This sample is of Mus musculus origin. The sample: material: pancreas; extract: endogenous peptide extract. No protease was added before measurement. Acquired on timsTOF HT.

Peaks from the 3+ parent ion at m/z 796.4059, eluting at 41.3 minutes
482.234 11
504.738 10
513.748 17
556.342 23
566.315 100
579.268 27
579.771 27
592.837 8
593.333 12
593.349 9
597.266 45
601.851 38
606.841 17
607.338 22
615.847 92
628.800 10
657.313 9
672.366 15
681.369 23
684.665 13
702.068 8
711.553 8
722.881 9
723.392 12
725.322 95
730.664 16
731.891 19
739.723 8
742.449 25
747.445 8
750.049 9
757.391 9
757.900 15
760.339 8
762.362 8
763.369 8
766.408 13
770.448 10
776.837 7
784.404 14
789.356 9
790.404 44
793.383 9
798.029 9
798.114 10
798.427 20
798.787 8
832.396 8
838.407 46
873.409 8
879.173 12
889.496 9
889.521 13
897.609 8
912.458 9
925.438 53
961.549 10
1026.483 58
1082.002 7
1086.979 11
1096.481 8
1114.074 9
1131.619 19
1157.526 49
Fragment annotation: y4 (482.234), y9-H2O²⁺ (504.738), y9²⁺ (513.748), b6 (556.342), b12²⁺ (566.315), y10²⁺ (579.268), y10²⁺ M+1 (579.771), y5 (597.266), b13-H2O²⁺ (606.841), b13-NH3²⁺ (607.338), b13²⁺ (615.847), y11²⁺ (628.800), y12²⁺ (657.313), b14-H2O²⁺ (672.366), b14²⁺ (681.369), b15-H2O²⁺ (722.881), y6 (725.322), b15²⁺ (731.891), b8 (742.449), b16-H2O²⁺ (766.408), precursor-H2O³⁺ (790.404), y7 (838.407), b9 (889.521), y8 (925.438), y9 (1026.483), b12 (1131.619), y10 (1157.526)
Sequence: SVAGKLSVFANGVMTSIQDRYGS (prob. 99%)
Modifications: none
Elemental formula: C103H167N29O34S
Calculated mass: 2386.1951 Da
Cleavages seen: 12 of 22
Organism: Mus musculus
Order taken from the database: S1-L6, S7-V8, A10-N11, R20-S23